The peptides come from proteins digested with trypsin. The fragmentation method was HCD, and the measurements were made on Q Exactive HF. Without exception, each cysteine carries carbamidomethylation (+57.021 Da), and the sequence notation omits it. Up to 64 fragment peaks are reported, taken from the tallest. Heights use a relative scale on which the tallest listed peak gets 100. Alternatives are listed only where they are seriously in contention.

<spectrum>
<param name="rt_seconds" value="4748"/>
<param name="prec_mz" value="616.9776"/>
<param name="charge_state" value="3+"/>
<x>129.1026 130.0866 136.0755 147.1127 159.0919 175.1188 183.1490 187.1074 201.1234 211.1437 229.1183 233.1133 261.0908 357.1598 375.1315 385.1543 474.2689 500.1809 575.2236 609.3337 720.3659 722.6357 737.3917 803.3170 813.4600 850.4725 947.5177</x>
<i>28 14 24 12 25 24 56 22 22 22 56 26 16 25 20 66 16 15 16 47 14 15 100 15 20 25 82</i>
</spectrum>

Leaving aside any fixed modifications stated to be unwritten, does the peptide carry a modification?
The answer is no.

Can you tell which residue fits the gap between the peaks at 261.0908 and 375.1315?
Observed 114.0407, residue mass 114.0429, matched to asparagine (N).

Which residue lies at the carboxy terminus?
R (arginine).

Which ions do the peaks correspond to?
y(1) (175.12), y(5) (609.33), y(6) (737.39), y(7) (850.47), y(8) (947.52), y(8) 2+ (474.27), b(2) (261.09), b(3) (375.13), b(7) (803.32), y(6)-NH3 (720.37), int(PI-CO) (183.15), int(SV) (187.11), int(LD-CO) (201.12), int(PI) (211.14), int(LD) (229.12)

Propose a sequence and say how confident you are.
MENAELDVPIQSVFTR, 99%

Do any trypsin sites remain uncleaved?
Missed sites: 0.

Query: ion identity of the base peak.
At m/z 737.3917 the ion is y(6), which denotes the last 6 residues (QSVFTR), charge 1+.

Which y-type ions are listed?
y1, y5, y6, y7 and y8.